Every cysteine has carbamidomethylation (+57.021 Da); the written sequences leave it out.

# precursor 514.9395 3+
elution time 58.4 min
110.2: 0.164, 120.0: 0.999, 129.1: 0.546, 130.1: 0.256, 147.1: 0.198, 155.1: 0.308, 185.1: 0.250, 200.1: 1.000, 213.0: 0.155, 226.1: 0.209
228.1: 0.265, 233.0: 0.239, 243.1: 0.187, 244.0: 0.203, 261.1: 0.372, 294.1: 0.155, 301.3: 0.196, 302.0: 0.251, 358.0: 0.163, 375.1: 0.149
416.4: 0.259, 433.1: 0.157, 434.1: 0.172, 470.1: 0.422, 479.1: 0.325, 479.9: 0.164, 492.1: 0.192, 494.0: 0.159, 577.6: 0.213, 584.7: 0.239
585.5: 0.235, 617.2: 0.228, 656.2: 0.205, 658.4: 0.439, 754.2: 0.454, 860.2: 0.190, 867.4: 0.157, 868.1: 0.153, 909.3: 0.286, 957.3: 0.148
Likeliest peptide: NLFPGFLHALGDNK, probability 0.99
Modified residues: none | Theoretical neutral mass: 1541.7991 Da | Error: -1.5 ppm | Residues the ladder does not order: N1-L2, P4-F6, A9-L10, G11-D12
Peaks accounted for:
| m/z | ion |
|---|---|
| 147.1 | y1 |
| 261.1 | y2 |
| 433.1 | y4 |
| 617.2 | y6 |
| 754.2 | y7 |
| 867.4 | y8 |
| 434.1 | y8++ |
| 658.4 | y12++ |
| 228.1 | b2 |
| 375.1 | b3 |
| 129.1 | y1-H2O |
| 243.1 | y2-H2O |
| 244.0 | y2-NH3 |
| 200.1 | a2 |
| 584.7 | y11++ or b11++ |
| 120.0 | imm(F) |

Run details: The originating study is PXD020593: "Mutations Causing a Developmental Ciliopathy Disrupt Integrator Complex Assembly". Species listed for the study: Drosophila melanogaster and Homo sapiens. Conditions of this sample: strain: S2. Peptides were generated by digestion with trypsin. Mass spectrometer: Orbitrap Fusion. The fragment scans are low resolution (about ±0.5 m/z).